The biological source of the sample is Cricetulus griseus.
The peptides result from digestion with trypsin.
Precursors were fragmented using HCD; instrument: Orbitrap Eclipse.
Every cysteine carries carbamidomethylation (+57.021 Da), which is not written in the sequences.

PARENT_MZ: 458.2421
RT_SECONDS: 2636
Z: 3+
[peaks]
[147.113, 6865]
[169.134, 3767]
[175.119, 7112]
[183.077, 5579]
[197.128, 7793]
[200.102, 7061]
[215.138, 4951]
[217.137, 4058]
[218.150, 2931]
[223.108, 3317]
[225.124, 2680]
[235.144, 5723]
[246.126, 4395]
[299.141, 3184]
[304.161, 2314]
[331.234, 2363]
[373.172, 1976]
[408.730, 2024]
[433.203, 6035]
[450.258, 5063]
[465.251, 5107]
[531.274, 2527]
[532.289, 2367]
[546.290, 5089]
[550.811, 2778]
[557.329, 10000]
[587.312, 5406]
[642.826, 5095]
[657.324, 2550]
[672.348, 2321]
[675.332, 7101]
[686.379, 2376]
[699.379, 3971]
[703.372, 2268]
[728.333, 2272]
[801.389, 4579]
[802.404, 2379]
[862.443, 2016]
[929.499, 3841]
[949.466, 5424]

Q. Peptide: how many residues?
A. The peptide is 12 residues long.

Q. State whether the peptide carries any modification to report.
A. No modifications to list.

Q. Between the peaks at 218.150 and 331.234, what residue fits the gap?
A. The step is 113.084; leucine or isoleucine (L/I) has residue mass 113.084 and matches it.

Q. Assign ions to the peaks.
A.
147.11 → y1 +K
218.15 → y2 +A
331.23 → y3 +L
557.33 → y5 +PE
929.50 → y8 +KED
465.25 → y8²⁺
587.31 → y10²⁺ +LM
200.10 → b2 +AQ
642.83 → y11-NH3²⁺
183.08 → b2-NH3
373.17 → KED internal

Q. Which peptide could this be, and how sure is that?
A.
1) AQLMKEDPELAK - very strong, 99%

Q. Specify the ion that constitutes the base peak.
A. m/z 557.329 represents y5, namely the last 5 residues (PELAK), charge 1+.

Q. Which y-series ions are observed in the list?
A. y1, y2, y3, y5, y8 and y10.